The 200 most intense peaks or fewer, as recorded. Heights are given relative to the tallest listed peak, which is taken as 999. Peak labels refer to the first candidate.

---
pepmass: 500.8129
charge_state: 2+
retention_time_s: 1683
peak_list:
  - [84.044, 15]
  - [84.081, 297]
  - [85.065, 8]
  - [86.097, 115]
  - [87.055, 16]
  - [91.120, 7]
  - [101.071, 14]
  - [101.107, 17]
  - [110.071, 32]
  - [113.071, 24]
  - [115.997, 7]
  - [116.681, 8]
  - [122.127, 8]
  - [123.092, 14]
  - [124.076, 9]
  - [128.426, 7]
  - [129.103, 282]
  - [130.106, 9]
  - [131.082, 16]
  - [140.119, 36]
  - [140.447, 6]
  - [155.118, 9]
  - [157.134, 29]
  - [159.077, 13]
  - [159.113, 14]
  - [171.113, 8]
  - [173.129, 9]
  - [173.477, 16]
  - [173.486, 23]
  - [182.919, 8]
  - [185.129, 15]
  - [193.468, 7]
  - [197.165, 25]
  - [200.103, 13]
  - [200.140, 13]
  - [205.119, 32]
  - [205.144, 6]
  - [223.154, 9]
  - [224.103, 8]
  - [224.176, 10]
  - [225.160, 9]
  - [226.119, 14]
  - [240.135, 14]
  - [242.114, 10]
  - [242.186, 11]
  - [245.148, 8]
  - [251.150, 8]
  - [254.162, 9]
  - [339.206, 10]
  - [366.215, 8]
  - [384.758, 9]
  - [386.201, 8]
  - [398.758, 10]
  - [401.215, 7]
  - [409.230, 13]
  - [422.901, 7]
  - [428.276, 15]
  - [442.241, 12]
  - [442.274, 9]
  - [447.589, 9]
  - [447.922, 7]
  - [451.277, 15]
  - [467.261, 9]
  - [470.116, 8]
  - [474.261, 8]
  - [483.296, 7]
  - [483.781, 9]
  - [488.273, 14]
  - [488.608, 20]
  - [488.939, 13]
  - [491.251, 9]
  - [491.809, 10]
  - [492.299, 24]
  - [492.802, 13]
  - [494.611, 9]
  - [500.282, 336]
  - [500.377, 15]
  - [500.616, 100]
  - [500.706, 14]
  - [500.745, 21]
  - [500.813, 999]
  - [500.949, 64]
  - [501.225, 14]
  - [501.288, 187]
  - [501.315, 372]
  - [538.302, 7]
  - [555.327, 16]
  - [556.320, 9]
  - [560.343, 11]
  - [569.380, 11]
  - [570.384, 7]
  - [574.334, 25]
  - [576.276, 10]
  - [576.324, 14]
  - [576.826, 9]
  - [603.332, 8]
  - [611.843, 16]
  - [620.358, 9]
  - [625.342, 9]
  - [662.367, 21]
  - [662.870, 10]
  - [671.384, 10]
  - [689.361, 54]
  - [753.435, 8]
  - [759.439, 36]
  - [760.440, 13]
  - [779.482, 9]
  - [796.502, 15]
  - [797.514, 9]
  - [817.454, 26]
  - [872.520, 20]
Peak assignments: 500.813 prec++; 84.081 imm. K-NH3; 86.097 imm. L/I; 759.439 y7+; 205.119 y2+; 492.299 prec-NH3++; 872.520 y8+; 101.107 a1+; 87.055 imm. N; 796.502 b7+; 84.044 imm. Q-NH3; 101.071 imm. Q; 760.440 y7+ iso1; 492.802 prec-NH3++ iso1; 569.380 b5+; 242.186 b2+; 560.343 y5+; 398.758 b7++; 224.176 b2-H2O+; 491.809 prec-H2O++; 442.274 b8++; 779.482 b7-NH3+; 225.160 b2-NH3+; 570.384 b5+ iso1
Possible identities: {"KLAQKNLSV": "very strong, 98%"}
Formula: C44H81N13O13 | Theoretical neutral mass: 999.6077 Da | Precursor mass error: +3.6 ppm | Intensity explained: 42% | Backbone bonds with an ion: 6 of 8 | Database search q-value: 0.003 | Source protein: NFX1-type zinc finger-containing protein 1 (ZNFX1, Q9P2E3) | Protein positions: 1688-1696 | Neutral mass: 999.611 Da

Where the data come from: Sample: Homo sapiens. Experimental condition: run type: fraction series; strain: SK-N-MC expressing HLA-A*02:01; material: cells; health: Ewing sarcoma; treatment: interferon gamma; dose: 100 IU/mL; time: 24 h; extract: HLA class I peptides (bb7.2 immunoprecipitation); fraction: 2. Was there a digestion step? No, the peptides were measured without protease treatment. The mass spectrometer used was Orbitrap Fusion, with HCD as the fragmentation method.